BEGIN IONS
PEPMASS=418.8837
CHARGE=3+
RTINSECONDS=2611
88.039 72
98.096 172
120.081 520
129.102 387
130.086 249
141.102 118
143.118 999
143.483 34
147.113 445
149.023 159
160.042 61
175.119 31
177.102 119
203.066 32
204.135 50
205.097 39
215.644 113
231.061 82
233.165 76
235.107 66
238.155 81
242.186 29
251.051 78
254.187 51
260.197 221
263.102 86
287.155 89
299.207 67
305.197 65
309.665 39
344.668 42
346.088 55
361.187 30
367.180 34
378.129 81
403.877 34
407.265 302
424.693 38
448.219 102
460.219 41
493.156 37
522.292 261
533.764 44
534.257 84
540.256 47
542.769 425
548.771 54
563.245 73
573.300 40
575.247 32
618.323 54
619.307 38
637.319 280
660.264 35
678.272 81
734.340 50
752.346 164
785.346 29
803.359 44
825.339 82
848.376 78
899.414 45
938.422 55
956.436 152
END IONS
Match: [Carbamidomethyl]-IKGFDDDFIK
Match confidence: 0.80
Alternative assignments: IK[Carbamidomethyl]GFDDDFIK - 0.05; anything else - 0.15
The doubt is over which residue is modified.
Source protein: Zinc finger protein sdc-3 (sdc-3, P34706)
Position in protein: 1862-1871
Assigned peaks for the leading candidate: 88.04 [imm D], 120.08 [imm F], 129.10 [y(1)-H2O], 130.09 [y(1)-NH3], 141.10 [b(2)-H2O²⁺], 143.12 [a(1)], 147.11 [y(1)], 177.10 [internal GF-CO], 203.07 [internal DD-CO], 204.14 [y(3)²⁺], 205.10 [internal GF], 231.06 [internal DD], 235.11 [internal FD-CO], 242.19 [y(2)-H2O], 260.20 [y(2)], 263.10 [internal FD], 299.21 [b(2)], 309.67 [b(5)²⁺], 346.09 [internal DDD], 367.18 [b(6)²⁺], 378.13 [internal FDD], 407.27 [y(3)], 424.69 [b(7)²⁺], 448.22 [internal KGFD], 493.16 [internal FDDD], 522.29 [y(4)], 533.76 [y(9)-H2O²⁺], 534.26 [y(9)-NH3²⁺], 542.77 [y(9)²⁺], 618.32 [b(5)], 619.31 [y(5)-H2O], 637.32 [y(5)], 734.34 [y(6)-H2O], 752.35 [y(6)], 848.38 [b(7)], 899.41 [y(7)], 938.42 [y(8)-H2O], 956.44 [y(8)]

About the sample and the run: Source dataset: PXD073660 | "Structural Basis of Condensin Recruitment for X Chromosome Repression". Origin (species): Caenorhabditis elegans. Conditions of this sample: treatment: BS3 cross-linking; dose: 0.5 mM BS3; extract: in-gel trypsin digest of cross-linked bands. The enzyme used for digestion was trypsin. Instrument | Orbitrap Ascend.